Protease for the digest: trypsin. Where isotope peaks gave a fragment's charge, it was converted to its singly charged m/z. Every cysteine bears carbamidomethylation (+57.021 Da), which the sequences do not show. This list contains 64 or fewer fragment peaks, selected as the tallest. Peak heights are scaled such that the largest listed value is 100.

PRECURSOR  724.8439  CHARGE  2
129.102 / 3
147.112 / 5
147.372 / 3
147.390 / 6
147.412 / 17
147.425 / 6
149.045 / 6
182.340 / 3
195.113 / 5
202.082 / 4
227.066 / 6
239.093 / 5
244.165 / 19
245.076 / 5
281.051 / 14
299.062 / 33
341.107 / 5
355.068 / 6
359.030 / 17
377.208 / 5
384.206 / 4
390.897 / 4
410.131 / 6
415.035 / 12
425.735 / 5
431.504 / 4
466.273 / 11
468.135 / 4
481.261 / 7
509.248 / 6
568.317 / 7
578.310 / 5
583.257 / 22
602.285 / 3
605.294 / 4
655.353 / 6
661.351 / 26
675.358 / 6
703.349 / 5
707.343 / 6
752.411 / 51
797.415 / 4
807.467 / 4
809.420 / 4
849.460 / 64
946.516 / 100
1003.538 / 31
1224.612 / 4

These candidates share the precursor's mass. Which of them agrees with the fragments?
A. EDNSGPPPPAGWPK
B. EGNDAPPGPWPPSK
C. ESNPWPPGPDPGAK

EDNSGPPPPAGWPK, labeled A. Matching the b and y ions to the spectrum gives 8 for A, 1 for B and 1 for C.

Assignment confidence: confident, 99%
Peak labels:
mz,ion
129.102,y1-H2O+
147.112,y1+
195.113,int. PP
202.082,int. NS
227.066,b2-H2O+
244.165,y2+
245.076,b2+
341.107,b3-H2O+
509.248,int. PPAGW
655.353,y6+
752.411,y7+
849.460,y8+
946.516,y9+
1003.538,y10+